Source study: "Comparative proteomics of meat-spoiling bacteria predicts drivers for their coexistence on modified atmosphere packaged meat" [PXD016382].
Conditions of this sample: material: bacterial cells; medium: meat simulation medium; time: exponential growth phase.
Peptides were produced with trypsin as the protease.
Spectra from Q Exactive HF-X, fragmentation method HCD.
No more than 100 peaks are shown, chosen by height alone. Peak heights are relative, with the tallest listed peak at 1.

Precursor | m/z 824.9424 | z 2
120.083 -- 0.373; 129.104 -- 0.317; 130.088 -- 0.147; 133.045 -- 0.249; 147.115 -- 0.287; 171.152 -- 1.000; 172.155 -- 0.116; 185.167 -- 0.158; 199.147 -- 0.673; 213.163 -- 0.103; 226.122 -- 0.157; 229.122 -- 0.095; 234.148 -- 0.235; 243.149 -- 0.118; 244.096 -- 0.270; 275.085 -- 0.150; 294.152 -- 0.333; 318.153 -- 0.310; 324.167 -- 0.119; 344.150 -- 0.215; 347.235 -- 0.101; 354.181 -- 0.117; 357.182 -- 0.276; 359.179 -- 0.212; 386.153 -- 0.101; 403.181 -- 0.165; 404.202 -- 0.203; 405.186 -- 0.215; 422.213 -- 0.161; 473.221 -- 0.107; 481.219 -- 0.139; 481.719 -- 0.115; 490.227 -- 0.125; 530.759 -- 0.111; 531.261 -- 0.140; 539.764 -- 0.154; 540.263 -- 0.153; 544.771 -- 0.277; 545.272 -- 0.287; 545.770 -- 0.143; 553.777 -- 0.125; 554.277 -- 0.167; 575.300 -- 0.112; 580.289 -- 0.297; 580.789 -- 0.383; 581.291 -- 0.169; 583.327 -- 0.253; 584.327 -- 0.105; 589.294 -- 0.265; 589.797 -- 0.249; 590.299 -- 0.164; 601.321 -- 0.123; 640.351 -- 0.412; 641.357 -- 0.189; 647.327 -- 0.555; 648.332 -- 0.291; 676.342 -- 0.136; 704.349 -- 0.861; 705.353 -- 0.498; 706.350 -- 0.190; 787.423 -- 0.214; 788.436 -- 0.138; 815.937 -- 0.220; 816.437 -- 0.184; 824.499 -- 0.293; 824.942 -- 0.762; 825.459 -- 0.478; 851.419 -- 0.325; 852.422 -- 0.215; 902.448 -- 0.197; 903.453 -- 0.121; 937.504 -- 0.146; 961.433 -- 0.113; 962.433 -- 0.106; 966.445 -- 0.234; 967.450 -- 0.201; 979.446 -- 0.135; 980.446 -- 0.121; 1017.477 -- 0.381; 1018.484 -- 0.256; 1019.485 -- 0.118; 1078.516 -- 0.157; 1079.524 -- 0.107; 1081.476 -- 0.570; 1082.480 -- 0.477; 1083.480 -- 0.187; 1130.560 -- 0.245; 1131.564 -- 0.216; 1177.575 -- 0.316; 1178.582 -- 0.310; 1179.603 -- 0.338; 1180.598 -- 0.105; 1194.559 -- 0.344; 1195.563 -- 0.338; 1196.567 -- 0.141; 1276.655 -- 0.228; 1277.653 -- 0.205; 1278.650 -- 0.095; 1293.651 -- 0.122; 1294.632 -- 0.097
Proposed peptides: {"ENLINDKEQAFLSK": "90%"}
Calculated monoisotopic mass: 1647.8468 Da
Explained intensity: 13%
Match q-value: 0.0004
Taxon: Carnobacterium divergens
Neutral mass: 1647.870 Da
Order not shown by the fragments: E1-N2, I4-F11
Identified fragments: 120.08 immonium F; 129.10 y1-H2O; 130.09 y1-NH3; 147.12 y1; 234.15 y2; 244.10 b2; 347.24 y3; 357.18 b3; 815.94 prec-H2O(2+); 816.44 prec-H2O(2+)+i; 824.94 prec(2+)